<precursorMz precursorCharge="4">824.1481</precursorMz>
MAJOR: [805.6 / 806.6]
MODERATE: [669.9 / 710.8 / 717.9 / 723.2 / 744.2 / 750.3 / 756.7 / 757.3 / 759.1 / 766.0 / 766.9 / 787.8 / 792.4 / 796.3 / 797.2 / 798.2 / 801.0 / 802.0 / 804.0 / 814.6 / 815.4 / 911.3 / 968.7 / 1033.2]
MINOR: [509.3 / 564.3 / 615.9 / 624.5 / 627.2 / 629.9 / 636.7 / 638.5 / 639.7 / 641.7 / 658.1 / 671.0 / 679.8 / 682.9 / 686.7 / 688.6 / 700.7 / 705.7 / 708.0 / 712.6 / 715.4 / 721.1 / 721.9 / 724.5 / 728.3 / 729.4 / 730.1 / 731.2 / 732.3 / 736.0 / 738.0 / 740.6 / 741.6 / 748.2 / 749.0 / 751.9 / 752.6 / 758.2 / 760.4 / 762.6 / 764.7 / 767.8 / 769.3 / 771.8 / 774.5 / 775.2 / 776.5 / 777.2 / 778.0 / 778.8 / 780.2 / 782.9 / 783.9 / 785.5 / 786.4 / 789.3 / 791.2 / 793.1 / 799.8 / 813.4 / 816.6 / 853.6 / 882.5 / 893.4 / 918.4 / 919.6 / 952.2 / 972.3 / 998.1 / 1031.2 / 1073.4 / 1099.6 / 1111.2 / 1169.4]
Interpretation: FGSAM[+15.9949]AHLGDLNQDGYNDIAIGVPFAGKDQR (probable, 90%)
Theoretical neutral mass: 3292.5571 Da
Precursor mass error: +1.9 ppm
Intensity explained: 9%
Bonds covered: 6 of 30
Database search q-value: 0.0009
Source protein: Integrin alpha-8 (ITGA8, P53708)
Protein's organism: Homo sapiens
Measured neutral mass: 3292.563 Da
What each peak is: 918.4 (y8); 744.2 (y14(2+)); 801.0 (y15(2+)); 911.3 (y17(2+)); 968.7 (y18(2+)); 766.0 (b15(2+)); 813.4 (b8-H2O); 919.6 (y8 M+1)

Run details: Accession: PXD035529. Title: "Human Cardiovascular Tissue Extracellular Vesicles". Enzymatic digestion was performed using trypsin. Data were collected with CID fragmentation on Orbitrap Fusion Lumos. Fragments were measured at unit resolution, so match them within 0.5 m/z.